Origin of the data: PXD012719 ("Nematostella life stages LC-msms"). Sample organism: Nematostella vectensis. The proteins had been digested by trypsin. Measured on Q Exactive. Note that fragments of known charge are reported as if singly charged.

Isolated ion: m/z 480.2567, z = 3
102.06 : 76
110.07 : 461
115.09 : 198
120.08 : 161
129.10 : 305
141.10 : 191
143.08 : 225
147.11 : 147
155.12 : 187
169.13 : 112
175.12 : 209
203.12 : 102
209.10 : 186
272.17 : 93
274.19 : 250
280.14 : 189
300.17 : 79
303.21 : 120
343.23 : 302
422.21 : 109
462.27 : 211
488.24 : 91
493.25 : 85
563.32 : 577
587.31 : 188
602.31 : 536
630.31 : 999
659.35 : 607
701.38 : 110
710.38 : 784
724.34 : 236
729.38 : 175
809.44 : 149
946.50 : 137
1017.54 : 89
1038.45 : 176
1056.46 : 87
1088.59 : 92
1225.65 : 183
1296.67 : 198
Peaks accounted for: 175.12 -> y1 +R, 462.27 -> y4 +TVS, 563.32 -> y5 +T, 710.38 -> y6 +F, 809.44 -> y7 +V, 946.50 -> y8 +H, 1017.54 -> y9 +A, 1088.59 -> y10 +A, 1225.65 -> y11 +H, 1296.67 -> y12 +A, 143.08 -> b2 +AA, 422.21 -> b5 +AHA, 493.25 -> b6 +A, 630.31 -> b7 +H, 729.38 -> b8 +V, 115.09 -> a2, 602.31 -> a7, 701.38 -> a8, 209.10 -> int(AH), 280.14 -> int(AAH), 110.07 -> imm. H, 120.08 -> imm. F
Possible sequences: {"AAAHAAHVFTTVSR": "99%"}
Elemental formula: C63H99N21O18
Theoretical neutral mass: 1437.7477 Da
Bond coverage: 10 of 13
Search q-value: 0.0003
Protein match: Glycogen [starch] synthase (NEMVEDRAFT_v1g164483, A7RZD4)
Organism: Nematostella vectensis
Order not shown by the fragments: T11-S13